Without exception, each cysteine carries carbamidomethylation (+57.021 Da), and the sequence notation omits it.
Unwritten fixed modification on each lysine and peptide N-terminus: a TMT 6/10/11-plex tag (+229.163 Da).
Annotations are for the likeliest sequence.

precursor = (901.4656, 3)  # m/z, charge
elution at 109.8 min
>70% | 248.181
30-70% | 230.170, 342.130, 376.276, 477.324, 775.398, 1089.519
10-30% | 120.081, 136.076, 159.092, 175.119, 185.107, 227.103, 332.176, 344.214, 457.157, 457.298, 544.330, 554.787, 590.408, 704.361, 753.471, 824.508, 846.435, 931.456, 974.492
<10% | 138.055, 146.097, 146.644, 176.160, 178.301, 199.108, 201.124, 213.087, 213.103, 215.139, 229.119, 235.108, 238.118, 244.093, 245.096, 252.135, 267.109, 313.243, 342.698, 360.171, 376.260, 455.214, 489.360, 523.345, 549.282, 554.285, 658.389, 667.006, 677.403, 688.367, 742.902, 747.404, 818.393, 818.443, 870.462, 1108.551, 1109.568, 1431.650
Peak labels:
ion	m/z
y1	376.276
y2	477.324
y3	590.408
y4	753.471
y5	824.508
b1	344.214
b2	457.298
b3	544.330
b4	704.361
b5	775.398
b6	846.435
b7	974.492
b8	1089.519
a5	747.404
a6	818.443
int(PE-CO)	199.108
int(IS)	201.124
int(DP)	213.087
int(IT)	215.139
int(PE)	227.103
int(DL)	229.119
int(AY)	235.108
int(QD)	244.093
int(DPE)	342.130
int(PEDL)	455.214
int(DPED)	457.157
immonium F	120.081
immonium Y	136.076
cleaved tag	230.170
Candidate peptides:
1. NISCAAQDPEDLSTFAYITK [99%]
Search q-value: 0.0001
From protein: Ankyrin repeat and sterile alpha motif domain-containing protein 1B (Anks1b, Q8BIZ1)
Residues: 1131-1150
Observed mass: 2701.375 Da
Residues the ladder does not order: P9-F15

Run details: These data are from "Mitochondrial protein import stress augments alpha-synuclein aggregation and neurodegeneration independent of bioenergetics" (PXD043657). Sample: Mus musculus. Sample conditions: material: spinal cord, Triton X-100 insoluble fraction; extract: 0.5% Triton X-100 insoluble fraction. Peptides were produced with trypsin as the protease. Tandem mass spectra were obtained on Orbitrap Fusion Lumos.